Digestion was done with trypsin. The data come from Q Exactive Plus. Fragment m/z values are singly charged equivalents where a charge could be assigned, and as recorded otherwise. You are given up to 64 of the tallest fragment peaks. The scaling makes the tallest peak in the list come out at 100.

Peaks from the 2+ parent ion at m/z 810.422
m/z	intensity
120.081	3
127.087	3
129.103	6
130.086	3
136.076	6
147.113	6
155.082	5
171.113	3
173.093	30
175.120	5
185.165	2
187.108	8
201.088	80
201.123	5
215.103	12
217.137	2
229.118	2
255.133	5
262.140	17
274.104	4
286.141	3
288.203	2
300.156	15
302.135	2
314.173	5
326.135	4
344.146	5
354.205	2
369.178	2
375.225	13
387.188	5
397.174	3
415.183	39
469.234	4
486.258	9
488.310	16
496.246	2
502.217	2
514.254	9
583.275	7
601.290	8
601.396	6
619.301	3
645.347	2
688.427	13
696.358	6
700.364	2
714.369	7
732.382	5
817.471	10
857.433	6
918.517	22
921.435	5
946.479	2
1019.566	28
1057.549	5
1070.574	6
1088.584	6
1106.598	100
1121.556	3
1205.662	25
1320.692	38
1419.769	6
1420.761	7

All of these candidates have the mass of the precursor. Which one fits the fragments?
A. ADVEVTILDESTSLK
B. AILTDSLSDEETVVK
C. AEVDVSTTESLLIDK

(C)

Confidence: 0.99
Identified fragments: 147.113 y1 | 262.140 y2 | 375.225 y3 | 488.310 y4 | 601.396 y5 | 688.427 y6 | 817.471 y7 | 918.517 y8 | 1019.566 y9 | 1106.598 y10 | 1205.662 y11 | 1320.692 y12 | 1419.769 y13 | 201.088 b2 | 300.156 b3 | 415.183 b4 | 514.254 b5 | 601.290 b6 | 129.103 y1-18 | 130.086 y1-17 | 1088.584 y10-18 | 397.174 b4-18 | 496.246 b5-18 | 583.275 b6-18 | 173.093 a2 | 387.188 a4 | 486.258 a5 | 187.108 int(VS) | 201.123 int(SL) | 215.103 int(VD) | 229.118 int(EV) | 302.135 int(DVS) | 314.173 int(VDV) | 326.135 int(EVD-18) | 344.146 int(EVD) | 1420.761 y13+i